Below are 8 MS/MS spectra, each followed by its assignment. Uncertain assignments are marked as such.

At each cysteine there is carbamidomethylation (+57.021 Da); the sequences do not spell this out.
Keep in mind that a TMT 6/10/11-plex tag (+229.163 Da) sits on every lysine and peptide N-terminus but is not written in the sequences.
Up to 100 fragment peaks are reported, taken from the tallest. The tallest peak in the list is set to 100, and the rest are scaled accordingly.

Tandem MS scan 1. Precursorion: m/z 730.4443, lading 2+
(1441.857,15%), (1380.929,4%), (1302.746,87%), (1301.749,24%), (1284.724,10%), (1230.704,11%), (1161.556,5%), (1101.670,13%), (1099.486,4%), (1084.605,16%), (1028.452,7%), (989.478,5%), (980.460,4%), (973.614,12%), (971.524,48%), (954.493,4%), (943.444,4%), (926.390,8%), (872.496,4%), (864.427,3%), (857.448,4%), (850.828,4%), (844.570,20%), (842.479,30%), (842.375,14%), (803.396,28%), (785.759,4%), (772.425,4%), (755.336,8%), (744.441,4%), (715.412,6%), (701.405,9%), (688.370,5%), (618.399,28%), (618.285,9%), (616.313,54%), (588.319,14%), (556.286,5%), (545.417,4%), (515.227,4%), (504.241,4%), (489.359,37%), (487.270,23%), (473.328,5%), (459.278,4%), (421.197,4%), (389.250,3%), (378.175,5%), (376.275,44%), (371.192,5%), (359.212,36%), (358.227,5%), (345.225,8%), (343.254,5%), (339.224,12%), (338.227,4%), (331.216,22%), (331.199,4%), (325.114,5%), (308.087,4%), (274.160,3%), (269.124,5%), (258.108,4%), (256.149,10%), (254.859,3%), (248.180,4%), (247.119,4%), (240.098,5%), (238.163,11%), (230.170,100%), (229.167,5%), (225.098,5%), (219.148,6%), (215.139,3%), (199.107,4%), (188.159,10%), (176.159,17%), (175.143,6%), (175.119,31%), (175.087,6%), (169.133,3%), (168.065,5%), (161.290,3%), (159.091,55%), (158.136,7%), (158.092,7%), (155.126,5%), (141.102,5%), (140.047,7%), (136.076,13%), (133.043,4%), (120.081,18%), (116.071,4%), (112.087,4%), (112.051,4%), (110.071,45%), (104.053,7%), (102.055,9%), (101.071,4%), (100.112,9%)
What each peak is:
  376.275 y1 +K
  489.359 y2 +L
  618.399 y3 +E
  844.570 y5 +II
  973.614 y6 +E
  1101.670 y7 +Q
  359.212 b1 +E
  487.270 b2 +Q
  616.313 b3 +E
  842.479 b5 +II
  971.524 b6 +E
  1084.605 b7 +L
  954.493 b6-NH3
  331.216 a1
  459.278 a2
  588.319 a3
  371.192 internal QEI
  101.071 Imm-Q
  102.055 Imm-E
  230.170 intact tag
Peptide: EQEIIELK - moderate, 75%
Precursor neutral mass: 1458.874 Da

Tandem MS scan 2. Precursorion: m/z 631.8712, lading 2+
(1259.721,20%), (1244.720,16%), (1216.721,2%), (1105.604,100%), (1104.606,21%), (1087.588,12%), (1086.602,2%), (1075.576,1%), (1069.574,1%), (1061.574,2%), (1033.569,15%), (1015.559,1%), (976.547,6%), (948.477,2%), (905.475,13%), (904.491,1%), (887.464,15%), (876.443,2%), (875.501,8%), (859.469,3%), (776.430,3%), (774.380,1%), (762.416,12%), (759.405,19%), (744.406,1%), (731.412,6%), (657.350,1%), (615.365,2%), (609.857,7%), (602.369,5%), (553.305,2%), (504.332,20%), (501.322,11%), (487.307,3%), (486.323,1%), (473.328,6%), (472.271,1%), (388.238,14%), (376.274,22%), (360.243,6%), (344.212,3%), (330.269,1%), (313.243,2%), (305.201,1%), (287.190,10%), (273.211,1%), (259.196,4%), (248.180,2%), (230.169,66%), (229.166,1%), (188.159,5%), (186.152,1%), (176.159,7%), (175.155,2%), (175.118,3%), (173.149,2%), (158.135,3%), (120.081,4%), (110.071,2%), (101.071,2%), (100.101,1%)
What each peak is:
  376.274 y1 +K
  504.332 y2 +Q
  762.416 y4 +EE
  875.501 y5 +L
  976.547 y6 +T
  287.190 b1 +G
  388.238 b2 +T
  501.322 b3 +L
  759.405 b5 +EE
  887.464 b6 +Q
  486.323 y2-H2O
  487.307 y2-NH3
  615.365 y3-H2O
  744.406 y4-H2O
  259.196 a1
  360.243 a2
  473.328 a3
  731.412 a5
  859.469 a6
  101.071 Imm-Q
  230.169 intact tag
Peptide: GTLEEQK - moderate, 65%
Precursor neutral mass: 1261.728 Da

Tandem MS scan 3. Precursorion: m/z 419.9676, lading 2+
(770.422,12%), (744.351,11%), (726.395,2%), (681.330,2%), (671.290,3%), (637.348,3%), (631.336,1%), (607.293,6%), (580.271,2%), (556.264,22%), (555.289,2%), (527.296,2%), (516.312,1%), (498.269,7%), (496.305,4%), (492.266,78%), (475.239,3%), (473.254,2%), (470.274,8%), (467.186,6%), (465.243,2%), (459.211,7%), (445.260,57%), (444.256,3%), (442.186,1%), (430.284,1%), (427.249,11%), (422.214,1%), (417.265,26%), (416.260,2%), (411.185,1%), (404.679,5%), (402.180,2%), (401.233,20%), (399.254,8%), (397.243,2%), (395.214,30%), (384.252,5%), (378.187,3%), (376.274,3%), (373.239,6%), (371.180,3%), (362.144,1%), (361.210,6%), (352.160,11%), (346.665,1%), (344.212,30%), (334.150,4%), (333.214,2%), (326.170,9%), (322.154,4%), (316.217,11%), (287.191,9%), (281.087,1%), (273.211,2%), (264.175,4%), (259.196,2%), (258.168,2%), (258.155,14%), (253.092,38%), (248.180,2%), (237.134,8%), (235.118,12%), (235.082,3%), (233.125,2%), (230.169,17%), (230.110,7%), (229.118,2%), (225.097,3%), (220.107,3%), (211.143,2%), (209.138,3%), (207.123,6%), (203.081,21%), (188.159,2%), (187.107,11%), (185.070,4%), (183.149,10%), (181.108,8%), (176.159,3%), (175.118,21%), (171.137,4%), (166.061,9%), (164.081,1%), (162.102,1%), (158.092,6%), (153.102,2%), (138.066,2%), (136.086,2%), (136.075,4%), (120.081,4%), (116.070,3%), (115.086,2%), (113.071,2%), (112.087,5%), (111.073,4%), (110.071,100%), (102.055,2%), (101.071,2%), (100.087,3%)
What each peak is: no assignments
Peptide: no reliable match
Precursor neutral mass: 837.921 Da

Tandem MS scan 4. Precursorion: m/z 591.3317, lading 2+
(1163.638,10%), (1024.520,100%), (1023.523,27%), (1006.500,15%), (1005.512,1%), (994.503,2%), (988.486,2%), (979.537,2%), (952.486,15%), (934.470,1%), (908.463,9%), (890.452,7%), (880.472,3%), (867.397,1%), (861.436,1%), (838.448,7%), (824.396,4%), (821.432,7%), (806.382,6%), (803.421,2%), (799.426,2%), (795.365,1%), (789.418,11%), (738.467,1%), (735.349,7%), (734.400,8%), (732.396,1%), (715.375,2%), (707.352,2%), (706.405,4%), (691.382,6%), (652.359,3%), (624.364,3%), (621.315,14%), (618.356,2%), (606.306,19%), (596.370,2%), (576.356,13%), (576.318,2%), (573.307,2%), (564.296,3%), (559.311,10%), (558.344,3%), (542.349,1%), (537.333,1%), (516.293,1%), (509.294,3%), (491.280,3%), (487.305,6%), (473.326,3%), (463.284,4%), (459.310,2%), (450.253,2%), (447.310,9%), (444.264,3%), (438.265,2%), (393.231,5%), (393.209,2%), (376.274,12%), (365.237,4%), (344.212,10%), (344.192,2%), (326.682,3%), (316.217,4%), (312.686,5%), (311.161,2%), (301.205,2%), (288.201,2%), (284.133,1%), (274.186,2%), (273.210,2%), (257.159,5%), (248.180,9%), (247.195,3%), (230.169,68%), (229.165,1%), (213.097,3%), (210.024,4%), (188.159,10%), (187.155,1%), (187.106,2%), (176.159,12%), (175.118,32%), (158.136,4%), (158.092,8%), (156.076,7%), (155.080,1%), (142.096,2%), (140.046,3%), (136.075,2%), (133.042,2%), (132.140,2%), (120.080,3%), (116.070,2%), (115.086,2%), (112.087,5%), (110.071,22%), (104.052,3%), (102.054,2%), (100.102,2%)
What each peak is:
  175.118 y1 +R
  274.186 y2 +V
  618.356 y6
  732.396 y7 +N
  789.418 y8 +G
  393.231 b1 +Y
  450.253 b2 +G
  564.296 b3 +N
  621.315 b4 +G
  734.400 b5 +L
  821.432 b6 +S
  908.463 b7 +S
  158.092 y1-NH3
  257.159 y2-NH3
  344.192 y3-NH3
  715.375 y7-NH3
  803.421 b6-H2O
  890.452 b7-H2O
  365.237 a1
  706.405 a5
  880.472 a7
  112.087 Imm-R-NH3
  136.075 Imm-Y
  230.169 intact tag
Peptide: YGNGLSSVR - high, 90%
Monoisotopic mass: 1180.6403 Da
Share of listed intensity explained: 31%
Protein's organism: Nematostella vectensis
Precursor neutral mass: 1180.649 Da

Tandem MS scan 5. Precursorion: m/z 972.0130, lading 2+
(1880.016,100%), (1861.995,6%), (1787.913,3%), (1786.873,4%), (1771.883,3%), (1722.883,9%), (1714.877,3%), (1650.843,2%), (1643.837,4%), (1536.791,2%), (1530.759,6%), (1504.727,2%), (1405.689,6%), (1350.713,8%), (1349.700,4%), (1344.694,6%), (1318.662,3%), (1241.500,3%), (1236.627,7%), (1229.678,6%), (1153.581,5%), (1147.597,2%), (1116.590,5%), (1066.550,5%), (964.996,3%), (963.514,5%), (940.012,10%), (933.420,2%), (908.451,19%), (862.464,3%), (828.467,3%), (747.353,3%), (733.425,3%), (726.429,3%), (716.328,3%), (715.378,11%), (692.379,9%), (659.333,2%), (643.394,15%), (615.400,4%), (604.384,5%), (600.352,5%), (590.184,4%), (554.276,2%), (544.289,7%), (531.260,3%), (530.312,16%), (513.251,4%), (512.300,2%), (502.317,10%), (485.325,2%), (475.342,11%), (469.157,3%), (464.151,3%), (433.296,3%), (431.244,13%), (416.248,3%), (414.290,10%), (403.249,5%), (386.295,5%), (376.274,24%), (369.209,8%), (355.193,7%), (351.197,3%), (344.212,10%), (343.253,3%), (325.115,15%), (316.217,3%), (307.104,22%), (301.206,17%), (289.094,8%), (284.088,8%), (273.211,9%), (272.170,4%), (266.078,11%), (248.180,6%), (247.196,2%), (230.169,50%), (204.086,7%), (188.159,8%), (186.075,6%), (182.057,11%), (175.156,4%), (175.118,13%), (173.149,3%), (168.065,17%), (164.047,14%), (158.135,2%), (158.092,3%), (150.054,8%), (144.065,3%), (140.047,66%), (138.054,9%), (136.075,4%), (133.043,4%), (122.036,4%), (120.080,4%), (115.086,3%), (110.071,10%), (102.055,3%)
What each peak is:
  376.274 y1 +K
  475.342 y2 +V
  604.384 y3 +E
  733.425 y4 +E
  862.464 y5 +E
  1066.550 y7 +GF
  1153.581 y8 +S
  344.212 b1 +N
  431.244 b2 +S
  530.312 b3 +V
  643.394 b4 +L
  1236.627 y9-CH4SO
  1349.700 y10-CH4SO
  512.300 b3-H2O
  726.429 b5-CH4SO
  316.217 a1
  403.249 a2
  502.317 a3
  615.400 a4
  940.012 parent-CH4SO 2+
  102.055 Imm-E
  120.080 Imm-F
  230.169 intact tag
Peptide: NSVLM(ox)SGFEEEVK - very high, 99%
Monoisotopic mass: 1942.0123 Da
Share of listed intensity explained: 26%
Protein's organism: Nematostella vectensis
Precursor neutral mass: 1942.011 Da

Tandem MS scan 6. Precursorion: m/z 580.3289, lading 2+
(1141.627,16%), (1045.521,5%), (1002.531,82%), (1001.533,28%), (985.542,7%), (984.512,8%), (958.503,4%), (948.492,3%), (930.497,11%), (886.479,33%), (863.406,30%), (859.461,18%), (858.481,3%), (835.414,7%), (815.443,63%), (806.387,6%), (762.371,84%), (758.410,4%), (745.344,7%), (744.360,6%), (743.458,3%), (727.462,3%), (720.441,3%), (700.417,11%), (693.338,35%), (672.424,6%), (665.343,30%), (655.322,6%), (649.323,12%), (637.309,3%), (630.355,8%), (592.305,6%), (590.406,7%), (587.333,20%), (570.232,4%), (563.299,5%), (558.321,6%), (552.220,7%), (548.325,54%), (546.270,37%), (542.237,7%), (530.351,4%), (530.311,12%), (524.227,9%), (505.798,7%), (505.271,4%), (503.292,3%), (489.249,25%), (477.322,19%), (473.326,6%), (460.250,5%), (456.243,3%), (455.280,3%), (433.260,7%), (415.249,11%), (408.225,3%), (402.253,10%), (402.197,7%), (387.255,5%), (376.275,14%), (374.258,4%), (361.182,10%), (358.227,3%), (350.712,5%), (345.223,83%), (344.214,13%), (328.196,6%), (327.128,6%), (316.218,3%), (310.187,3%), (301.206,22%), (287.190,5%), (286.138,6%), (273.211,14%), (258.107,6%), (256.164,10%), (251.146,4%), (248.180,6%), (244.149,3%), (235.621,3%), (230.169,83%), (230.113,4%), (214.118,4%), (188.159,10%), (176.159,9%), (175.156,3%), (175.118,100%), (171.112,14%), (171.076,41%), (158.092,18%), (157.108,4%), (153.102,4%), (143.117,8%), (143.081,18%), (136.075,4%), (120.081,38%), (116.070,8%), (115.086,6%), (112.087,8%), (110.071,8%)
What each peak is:
  175.118 y1 +R
  859.461 y7
  301.206 b1 +A
  402.253 b2 +T
  530.311 b3 +Q
  758.410 b5 +MP
  886.479 b6 +Q
  985.542 b7 +V
  157.108 y1-H2O
  158.092 y1-NH3
  273.211 a1
  374.258 a2
  112.087 Imm-R-NH3
  230.169 intact tag
Peptide: ATQMPQVR - low, 45%
Precursor neutral mass: 1158.643 Da

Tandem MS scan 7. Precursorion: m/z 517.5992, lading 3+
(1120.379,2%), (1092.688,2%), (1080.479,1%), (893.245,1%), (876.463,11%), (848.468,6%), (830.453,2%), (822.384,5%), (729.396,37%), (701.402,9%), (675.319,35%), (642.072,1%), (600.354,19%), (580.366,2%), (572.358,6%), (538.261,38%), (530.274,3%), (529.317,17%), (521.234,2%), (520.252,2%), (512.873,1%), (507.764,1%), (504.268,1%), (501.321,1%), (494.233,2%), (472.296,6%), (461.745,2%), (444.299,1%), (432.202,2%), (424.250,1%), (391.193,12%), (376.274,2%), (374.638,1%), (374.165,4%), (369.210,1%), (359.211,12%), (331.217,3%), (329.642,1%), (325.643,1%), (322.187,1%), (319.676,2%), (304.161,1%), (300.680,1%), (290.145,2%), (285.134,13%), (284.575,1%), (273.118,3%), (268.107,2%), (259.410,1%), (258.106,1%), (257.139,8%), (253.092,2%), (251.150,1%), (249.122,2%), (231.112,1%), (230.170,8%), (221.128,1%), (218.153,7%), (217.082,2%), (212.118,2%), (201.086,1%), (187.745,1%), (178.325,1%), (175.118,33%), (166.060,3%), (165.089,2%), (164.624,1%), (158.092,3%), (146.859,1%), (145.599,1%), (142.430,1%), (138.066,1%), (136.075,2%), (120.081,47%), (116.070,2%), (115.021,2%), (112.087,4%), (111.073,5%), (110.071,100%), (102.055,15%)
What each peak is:
  175.118 y1 +R
  290.145 y2 +D
  391.193 y3 +T
  538.261 y4 +F
  675.319 y5 +H
  822.384 y6 +F
  359.211 b1 +E
  472.296 b2 +L
  529.317 b3 +G
  600.354 b4 +A
  729.396 b5 +E
  876.463 b6 +F
  158.092 y1-NH3
  273.118 y2-NH3
  374.165 y3-NH3
  520.252 y4-H2O
  521.234 y4-NH3
  331.217 a1
  444.299 a2
  501.321 a3
  572.358 a4
  701.402 a5
  848.468 a6
  201.086 internal AE
  217.082 internal TD
  221.128 internal FT-CO
  231.112 internal FT-H2O
  249.122 internal FT
  257.139 internal FH-CO
  258.106 internal GAE
  285.134 internal FH
  432.202 internal FHF
  102.055 Imm-E
  110.071 Imm-H
  112.087 Imm-R-NH3
  120.081 Imm-F
  230.170 intact tag
  111.073 Imm-H 13C
Peptide: ELGAEFHFTDR - very high, 99%
Monoisotopic mass: 1549.7728 Da
Share of listed intensity explained: 87%
Protein's organism: Nematostella vectensis
Precursor neutral mass: 1549.776 Da

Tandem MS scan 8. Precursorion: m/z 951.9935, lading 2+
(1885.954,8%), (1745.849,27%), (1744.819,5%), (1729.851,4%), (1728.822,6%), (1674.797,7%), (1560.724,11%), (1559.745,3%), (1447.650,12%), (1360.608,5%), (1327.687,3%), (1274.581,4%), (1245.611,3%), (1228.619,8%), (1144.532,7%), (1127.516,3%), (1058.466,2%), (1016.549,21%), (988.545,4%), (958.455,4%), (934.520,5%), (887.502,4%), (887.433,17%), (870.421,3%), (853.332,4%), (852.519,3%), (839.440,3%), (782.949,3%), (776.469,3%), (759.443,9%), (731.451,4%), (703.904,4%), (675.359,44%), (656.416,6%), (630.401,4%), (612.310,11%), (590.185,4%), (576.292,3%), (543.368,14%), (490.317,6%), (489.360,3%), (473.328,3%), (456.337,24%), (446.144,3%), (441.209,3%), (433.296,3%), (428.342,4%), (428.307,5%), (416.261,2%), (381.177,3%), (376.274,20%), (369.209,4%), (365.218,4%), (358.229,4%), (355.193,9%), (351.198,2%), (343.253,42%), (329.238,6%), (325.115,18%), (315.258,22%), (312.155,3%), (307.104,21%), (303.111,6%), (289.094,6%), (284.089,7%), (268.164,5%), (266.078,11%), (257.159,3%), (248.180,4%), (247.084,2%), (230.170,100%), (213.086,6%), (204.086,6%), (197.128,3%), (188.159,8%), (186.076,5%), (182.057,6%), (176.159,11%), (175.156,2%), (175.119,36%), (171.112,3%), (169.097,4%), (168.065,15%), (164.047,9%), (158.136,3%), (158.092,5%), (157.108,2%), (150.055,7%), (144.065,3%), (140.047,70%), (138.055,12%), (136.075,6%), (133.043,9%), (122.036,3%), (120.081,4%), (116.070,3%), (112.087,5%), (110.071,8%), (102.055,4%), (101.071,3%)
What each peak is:
  175.119 y1 +R
  416.261 y4 +AAV
  576.292 y5 +C
  675.359 y6 +V
  887.433 y8 +PD
  1144.532 y10 +QE
  1360.608 y12 +SE
  1447.650 y13 +S
  1560.724 y14 +L
  343.253 b1 +L
  456.337 b2 +L
  543.368 b3 +S
  630.401 b4 +S
  759.443 b5 +E
  887.502 b6 +Q
  1016.549 b7 +E
  1228.619 b9 +PD
  1327.687 b10 +V
  157.108 y1-H2O
  158.092 y1-NH3
  257.159 y2-NH3
  870.421 y8-NH3
  1127.516 y10-NH3
  315.258 a1
  428.342 a2
  731.451 a5
  988.545 a7
  303.111 internal CAA
  312.155 internal PDV
  101.071 Imm-Q
  102.055 Imm-E
  112.087 Imm-R-NH3
  133.043 Imm-C(cam)
  230.170 intact tag
Peptide: LLSSEQEPDVCAAVR - very high, 99%
Monoisotopic mass: 1901.9720 Da
Share of listed intensity explained: 49%
Protein's organism: Nematostella vectensis
Precursor neutral mass: 1901.972 Da

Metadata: In terms of species, the sample is from Nematostella vectensis. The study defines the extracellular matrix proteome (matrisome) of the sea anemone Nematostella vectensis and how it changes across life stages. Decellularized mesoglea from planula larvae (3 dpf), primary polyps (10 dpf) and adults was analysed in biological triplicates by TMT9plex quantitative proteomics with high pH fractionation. For digestion, trypsin was used. MS/MS acquired on Q Exactive.